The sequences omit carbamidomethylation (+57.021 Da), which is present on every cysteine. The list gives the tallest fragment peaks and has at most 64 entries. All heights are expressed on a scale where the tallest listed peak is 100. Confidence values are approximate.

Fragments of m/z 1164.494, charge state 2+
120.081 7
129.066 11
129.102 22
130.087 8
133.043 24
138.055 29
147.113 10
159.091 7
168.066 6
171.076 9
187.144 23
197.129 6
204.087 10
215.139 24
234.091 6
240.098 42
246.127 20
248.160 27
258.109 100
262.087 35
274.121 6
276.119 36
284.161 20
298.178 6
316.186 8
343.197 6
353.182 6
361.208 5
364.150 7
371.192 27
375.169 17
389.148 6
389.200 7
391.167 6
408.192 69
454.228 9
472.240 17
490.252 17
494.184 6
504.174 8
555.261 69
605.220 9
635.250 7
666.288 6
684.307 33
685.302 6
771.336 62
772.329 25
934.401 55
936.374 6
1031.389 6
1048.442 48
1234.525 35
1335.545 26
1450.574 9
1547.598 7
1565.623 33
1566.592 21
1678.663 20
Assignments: 147.113 -> y1, 248.160 -> y2, 408.192 -> y3, 555.261 -> y4, 684.307 -> y5, 771.336 -> y6, 934.401 -> y7, 1048.442 -> y8, 1234.525 -> y9, 1565.623 -> y12, 276.119 -> b3, 389.200 -> b4, 490.252 -> b5, 129.102 -> y1-H2O, 130.087 -> y1-NH3, 391.167 -> y3-NH3, 666.288 -> y5-H2O, 1547.598 -> y12-H2O, 258.109 -> b3-H2O, 371.192 -> b4-H2O, 472.240 -> b5-H2O, 361.208 -> a4, 187.144 -> int TL-CO, 197.129 -> int TL-H2O, 215.139 -> int TL, 234.091 -> int TC-CO, 246.127 -> int CL-CO, 262.087 -> int TC, 274.121 -> int CL, 298.178 -> int TLT-H2O, 316.186 -> int TLT, 364.150 -> int SEF, 375.169 -> int LTC, 389.148 -> int CLD, 504.174 -> int CLDD, 120.081 -> immonium F, 133.043 -> immonium C(cam), 159.091 -> immonium W
Shortlist:
#1 SSTLTCLDDTWNYSEFCTK: 0.99
PTMs: only the fixed ones | Molecular formula: C99H146N24O37S2 | Intensity explained: 76% | Bond coverage: 13 of 18 | Protein match: Complement component 4 binding protein alpha (LOC100855476, A0A8C0YYV5) | Protein positions: 98-116 | Order not fixed by the main ion series: S1-T3, C6-L7, D8-T10

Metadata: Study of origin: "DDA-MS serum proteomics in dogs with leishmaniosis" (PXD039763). Sample organism: Canis lupus familiaris. Serum from healthy and Leishmania-infected dogs was pooled and processed by enrichment and fractionation to build a DDA spectral library for later SWATH-MS. Recorded for this sample: material: serum; extract: SCX elution 100 mM NH4HCO3. Proteins were digested with trypsin. MS instrument: Q Exactive.